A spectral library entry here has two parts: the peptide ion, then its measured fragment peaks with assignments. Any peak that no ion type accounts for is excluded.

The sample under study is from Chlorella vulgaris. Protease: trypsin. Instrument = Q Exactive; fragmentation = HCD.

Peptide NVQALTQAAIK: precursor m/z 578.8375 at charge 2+
101.071 48 immonium Q
129.102 100 y1-H2O+
130.086 45 y1-NH3+
147.112 60 y1+
186.124 83 a2+
214.118 25 b2+
260.197 8 y2+
631.374 19 y6+
744.456 15 y7+
815.490 16 y8+
943.547 17 y9+
Est. probability: 99%